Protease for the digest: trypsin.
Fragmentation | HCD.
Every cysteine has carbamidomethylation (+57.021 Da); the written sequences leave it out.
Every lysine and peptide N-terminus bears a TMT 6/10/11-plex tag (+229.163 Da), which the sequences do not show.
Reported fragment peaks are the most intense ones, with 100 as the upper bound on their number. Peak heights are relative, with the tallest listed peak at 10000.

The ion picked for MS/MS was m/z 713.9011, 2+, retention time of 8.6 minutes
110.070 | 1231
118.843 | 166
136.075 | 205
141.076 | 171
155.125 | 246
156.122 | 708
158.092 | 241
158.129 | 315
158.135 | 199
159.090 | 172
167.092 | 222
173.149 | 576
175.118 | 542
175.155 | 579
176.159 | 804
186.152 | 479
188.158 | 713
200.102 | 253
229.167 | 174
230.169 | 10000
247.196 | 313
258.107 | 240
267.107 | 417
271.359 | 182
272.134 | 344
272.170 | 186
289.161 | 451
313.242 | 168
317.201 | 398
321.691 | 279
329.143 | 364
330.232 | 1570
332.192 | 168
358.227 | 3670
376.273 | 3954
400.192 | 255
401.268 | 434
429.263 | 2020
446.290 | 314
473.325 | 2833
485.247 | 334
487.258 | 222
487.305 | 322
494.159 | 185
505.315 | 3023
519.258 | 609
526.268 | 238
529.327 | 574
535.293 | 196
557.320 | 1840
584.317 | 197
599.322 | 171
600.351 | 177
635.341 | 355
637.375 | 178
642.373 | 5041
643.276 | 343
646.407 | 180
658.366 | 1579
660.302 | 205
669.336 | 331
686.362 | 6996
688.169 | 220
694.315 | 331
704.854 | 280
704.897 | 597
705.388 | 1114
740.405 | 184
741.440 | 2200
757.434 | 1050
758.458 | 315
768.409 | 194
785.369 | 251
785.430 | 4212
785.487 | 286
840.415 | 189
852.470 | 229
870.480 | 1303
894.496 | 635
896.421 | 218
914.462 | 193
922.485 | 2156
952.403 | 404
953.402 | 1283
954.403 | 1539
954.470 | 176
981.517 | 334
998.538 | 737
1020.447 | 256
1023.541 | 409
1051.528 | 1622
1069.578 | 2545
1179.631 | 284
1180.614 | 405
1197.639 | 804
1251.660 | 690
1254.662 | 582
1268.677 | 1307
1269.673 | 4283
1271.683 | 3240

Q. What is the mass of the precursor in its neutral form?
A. The expression (m/z − 1.00728) × 2 evaluates to 1425.788 Da.

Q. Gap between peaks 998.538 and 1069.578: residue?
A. gap=71.040; residue=alanine (A); residue mass=71.037

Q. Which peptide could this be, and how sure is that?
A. QAQEVHEK [almost certain]

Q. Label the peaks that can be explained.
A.
  110.070 immonium H
  200.102 AQ internal
  230.169 tag ion
  258.107 QE internal
  267.107 HE internal
  329.143 AQE internal
  330.232 a(1)
  358.227 b(1)
  376.273 y(1)
  401.268 a(2)
  429.263 b(2)
  487.305 y(2)-H2O
  505.315 y(2)
  526.268 b(7)^2+
  529.327 a(3)
  535.293 y(7)^2+
  557.320 b(3)
  642.373 y(3)
  658.366 a(4)
  669.336 b(4)-NH3
  686.362 b(4)
  704.897 prec-H2O^2+
  705.388 prec-NH3^2+
  741.440 y(4)
  757.434 a(5)
  768.409 b(5)-NH3
  785.430 b(5)
  852.470 y(5)-H2O
  870.480 y(5)
  894.496 a(6)
  922.485 b(6)
  981.517 y(6)-NH3
  998.538 y(6)
  1023.541 a(7)
  1051.528 b(7)
  1069.578 y(7)

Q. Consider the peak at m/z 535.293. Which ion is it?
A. The m/z 535.293 peak is y(7)^2+, meaning the last 7 residues (AQEVHEK), charge 2+.

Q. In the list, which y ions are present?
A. y1, y2, y3, y4, y5, y6 and y7.

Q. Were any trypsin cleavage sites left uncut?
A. Zero.